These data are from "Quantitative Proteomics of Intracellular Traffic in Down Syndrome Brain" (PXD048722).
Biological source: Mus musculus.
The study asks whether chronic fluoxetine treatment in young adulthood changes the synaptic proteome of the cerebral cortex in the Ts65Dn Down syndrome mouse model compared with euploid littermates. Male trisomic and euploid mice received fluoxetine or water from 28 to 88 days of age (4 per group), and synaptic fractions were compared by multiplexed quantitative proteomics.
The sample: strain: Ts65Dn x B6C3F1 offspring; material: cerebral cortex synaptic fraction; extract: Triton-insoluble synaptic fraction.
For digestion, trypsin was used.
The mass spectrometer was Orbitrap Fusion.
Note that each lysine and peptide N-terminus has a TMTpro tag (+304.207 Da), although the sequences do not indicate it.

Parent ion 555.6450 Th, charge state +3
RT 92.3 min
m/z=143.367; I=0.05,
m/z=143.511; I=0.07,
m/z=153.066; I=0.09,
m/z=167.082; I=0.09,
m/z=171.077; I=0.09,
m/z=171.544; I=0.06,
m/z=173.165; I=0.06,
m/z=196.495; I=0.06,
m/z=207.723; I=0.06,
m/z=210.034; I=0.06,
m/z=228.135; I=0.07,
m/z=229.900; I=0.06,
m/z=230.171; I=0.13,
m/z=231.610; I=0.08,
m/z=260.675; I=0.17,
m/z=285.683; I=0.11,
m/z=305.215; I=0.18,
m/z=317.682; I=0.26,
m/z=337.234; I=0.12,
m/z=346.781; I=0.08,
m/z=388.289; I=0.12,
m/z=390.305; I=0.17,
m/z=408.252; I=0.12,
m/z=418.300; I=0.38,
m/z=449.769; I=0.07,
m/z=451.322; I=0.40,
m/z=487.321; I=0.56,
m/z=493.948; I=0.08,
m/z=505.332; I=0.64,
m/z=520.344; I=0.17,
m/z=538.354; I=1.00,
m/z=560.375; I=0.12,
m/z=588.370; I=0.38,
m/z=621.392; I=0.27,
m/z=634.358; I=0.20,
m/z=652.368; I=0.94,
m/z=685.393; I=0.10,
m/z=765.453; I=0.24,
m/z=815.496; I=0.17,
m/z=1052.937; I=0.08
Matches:
1. LSM[Oxidation]INTM[Oxidation]SK | 99%
Modifications: oxidation on M3 and oxidation on M7
Elemental formula: C58[13C]14H127N13[15N]4O22S2
Monoisotopic mass: 1663.9134 Da
Error: -0.1 ppm
Share of listed intensity explained: 74%
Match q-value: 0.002
Peak assignments: internal IN 228.135 | y2-H2O^2+ 260.675 | intact tag 305.215 | a1 390.305 | b1 418.300 | y1 451.322 | b2-H2O 487.321 | b2 505.332 | y2-H2O 520.344 | y2 538.354 | b3-CH4SO 588.370 | y3-CH4SO 621.392 | b3-H2O 634.358 | b3 652.368 | y3 685.393 | b4 765.453 | b5-CH4SO 815.496